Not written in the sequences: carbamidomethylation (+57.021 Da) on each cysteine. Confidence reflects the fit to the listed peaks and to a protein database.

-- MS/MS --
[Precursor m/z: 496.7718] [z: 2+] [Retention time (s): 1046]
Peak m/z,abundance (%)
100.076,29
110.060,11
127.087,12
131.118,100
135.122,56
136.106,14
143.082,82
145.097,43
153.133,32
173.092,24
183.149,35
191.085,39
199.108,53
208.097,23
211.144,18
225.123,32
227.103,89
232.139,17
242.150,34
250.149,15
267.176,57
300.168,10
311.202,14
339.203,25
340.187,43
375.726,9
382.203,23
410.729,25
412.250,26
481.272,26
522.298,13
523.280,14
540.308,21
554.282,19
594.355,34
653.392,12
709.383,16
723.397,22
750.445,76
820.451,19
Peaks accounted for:
y1+ +K[+6.0201] 153.13
y2+ +N 267.18
y3+ +D 382.20
y4+ +V 481.27
y5+ +I 594.36
y6+ +E 723.40
y7+ +P 820.45
y7++ 410.73
b2+ +AT 173.09
y1-H2O+ 135.12
y1-NH3+ 136.11
y2-NH3+ 250.15
a2+ 145.10
a3+ 242.15
int PEI 340.19
int PEIVD 554.28
Rank 1: ATPEIVDNK[+6.0201]
Chance of being right: 99%
Other possibilities: nothing close
PTMs: a heavy SILAC label on K9
Molecular formula: C36[13C]6H71N11O16
Theoretical neutral mass: 991.5282 Da
Precursor error: +0.9 ppm
Intensity explained: 39%
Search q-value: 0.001
Protein's organism: Mus musculus
Residues whose order the peaks leave open: A1-T2

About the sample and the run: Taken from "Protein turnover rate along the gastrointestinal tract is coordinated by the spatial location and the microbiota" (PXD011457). This sample is of Mus musculus origin. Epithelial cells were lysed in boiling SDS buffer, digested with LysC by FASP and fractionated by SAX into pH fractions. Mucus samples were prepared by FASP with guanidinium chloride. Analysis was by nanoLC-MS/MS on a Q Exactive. Conditions of this sample: treatment: germ-free. Fragmentation by HCD.